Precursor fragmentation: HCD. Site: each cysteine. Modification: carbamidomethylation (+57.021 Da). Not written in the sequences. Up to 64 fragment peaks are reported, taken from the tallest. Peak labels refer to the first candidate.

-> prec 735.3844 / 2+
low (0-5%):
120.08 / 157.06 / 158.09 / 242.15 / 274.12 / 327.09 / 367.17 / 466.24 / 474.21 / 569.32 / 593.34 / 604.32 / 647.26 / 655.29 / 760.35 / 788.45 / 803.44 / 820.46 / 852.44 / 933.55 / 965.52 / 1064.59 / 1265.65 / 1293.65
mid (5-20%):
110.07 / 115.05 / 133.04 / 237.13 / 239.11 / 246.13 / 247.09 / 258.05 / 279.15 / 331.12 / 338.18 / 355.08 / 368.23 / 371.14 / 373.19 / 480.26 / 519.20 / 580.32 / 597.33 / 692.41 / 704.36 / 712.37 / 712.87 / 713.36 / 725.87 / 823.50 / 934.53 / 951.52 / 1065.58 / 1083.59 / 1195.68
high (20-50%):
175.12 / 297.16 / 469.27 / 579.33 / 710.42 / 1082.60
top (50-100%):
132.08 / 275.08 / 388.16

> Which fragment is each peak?
368.23 y3; 469.27 y4; 597.33 y5; 710.42 y6; 823.50 y7; 1082.60 y9; 1195.68 y10; 275.08 b2; 388.16 b3; 519.20 b4; 647.26 b5; 760.35 b6; 579.33 y5-H2O; 692.41 y6-H2O; 933.55 y8-H2O; 934.53 y8-NH3; 1064.59 y9-H2O; 1065.58 y9-NH3; 258.05 b2-NH3; 371.14 b3-NH3; 247.09 a2; 237.13 HV internal; 239.11 TH internal; 242.15 QL internal; 246.13 CL-CO internal; 274.12 CL internal; 338.18 THV internal; 367.17 QTH internal; 373.19 LMQ internal; 466.24 QTHV internal; 480.26 IQTH internal; 110.07 immonium H; 133.04 immonium C(cam)

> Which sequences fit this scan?
#1 NCLMQLIQTHVL: 0.99

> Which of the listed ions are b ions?
b2, b3, b4, b5 and b6.

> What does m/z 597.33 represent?
The peak at m/z 597.33 is the ion y5, which here means the last 5 residues (QTHVL), charge 1+.

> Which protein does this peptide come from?
Nucleolar protein 11 (NOL11, Q9H8H0), residues 454 to 465.

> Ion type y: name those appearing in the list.
y3, y4, y5, y6, y7, y9 and y10.